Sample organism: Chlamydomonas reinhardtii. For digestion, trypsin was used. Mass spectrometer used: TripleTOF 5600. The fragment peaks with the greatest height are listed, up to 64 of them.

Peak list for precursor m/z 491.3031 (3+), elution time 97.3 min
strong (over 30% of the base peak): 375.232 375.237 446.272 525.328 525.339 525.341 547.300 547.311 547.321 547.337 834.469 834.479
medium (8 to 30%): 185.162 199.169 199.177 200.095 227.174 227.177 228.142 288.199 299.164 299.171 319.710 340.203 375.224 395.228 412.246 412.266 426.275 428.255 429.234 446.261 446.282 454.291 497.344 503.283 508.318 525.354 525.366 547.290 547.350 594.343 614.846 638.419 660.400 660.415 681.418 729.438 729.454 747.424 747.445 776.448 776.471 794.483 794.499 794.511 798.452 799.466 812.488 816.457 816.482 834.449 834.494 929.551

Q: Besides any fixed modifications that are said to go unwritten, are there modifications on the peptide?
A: None.

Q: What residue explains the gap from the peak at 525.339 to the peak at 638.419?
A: It works out to 113.080, which fits leucine or isoleucine (L/I) (residue mass 113.084).

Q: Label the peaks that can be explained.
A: y2 +LR (288.199) | y3 +S (375.237) | y4 +A (446.272) | y5 +T (547.321) | y6 +L (660.400) | y7 +S (747.445) | y8 +S (834.469) | b2 +LI (227.174) | b4 +AQ (426.275) | b5 +V (525.339) | b6 +I (638.419) | b8 +SS (812.488) | y4-18 (428.255) | y7-18 (729.438) | y8-18 (816.457) | y9-18 (929.551) | y12-17(2+) (614.846) | b5-17 (508.318) | b8-18 (794.483) | a2 (199.177) | a5 (497.344) | int(AQV) (299.171)

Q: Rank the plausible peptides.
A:
  LIAQVISSLTASLR, probability 99%

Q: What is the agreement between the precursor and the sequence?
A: The theoretical m/z is 491.2996, which gives an error of +7.1 ppm.

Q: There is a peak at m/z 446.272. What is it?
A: The identity of the m/z 446.272 peak is y4: the last 4 residues (ASLR), charge 1+.

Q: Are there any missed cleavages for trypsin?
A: None were missed.

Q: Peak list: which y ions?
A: y2, y3, y4, y5, y6, y7 and y8.